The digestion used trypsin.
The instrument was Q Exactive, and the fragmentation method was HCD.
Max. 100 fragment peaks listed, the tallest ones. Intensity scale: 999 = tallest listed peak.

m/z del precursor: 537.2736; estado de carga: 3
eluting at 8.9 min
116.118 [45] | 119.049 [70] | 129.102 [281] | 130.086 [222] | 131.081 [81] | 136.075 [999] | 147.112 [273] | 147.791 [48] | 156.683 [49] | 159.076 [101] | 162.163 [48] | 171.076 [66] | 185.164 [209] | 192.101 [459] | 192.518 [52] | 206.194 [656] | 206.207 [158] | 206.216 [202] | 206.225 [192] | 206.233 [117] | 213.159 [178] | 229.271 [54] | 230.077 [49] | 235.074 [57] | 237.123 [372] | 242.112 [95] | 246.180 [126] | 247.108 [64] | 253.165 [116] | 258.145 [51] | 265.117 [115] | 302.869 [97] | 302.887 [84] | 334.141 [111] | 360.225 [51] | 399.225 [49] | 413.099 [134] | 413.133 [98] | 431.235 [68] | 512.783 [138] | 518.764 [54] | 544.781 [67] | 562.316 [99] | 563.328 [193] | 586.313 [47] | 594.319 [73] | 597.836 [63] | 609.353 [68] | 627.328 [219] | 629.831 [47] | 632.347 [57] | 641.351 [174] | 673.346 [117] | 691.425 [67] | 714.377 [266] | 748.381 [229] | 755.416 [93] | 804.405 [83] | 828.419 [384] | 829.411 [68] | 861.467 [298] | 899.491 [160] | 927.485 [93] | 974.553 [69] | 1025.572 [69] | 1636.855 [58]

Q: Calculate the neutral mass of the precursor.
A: 1608.799 Da [(m/z − 1.00728) × 3].

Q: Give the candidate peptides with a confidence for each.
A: YTSAVSM[Oxidation]VKPHM[Oxidation]VK (secure)

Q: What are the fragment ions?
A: 147.112 = y_1, 246.180 = y_2, 627.328 = y_5, 755.416 = y_6, 544.781 = y_9 2+, 594.319 = y_10 2+, 629.831 = y_11 2+, 673.346 = y_12 2+, 265.117 = b_2, 129.102 = y_1-H2O, 130.086 = y_1-NH3, 563.328 = y_5-CH4SO, 691.425 = y_6-CH4SO, 512.783 = y_9-CH4SO 2+, 562.316 = y_10-CH4SO 2+, 597.836 = y_11-CH4SO 2+, 641.351 = y_12-CH4SO 2+, 247.108 = b_2-H2O, 334.141 = b_3-H2O, 237.123 = a_2, 258.145 = internal SAV, 136.075 = immonium Y
Probably co-isolated: LRSEIDNVK, charge 2, m/z 537.30; its peaks: 360.225 = y_3, 714.377 = b_6, 804.405 = y_7, 828.419 = b_7, 927.485 = b_8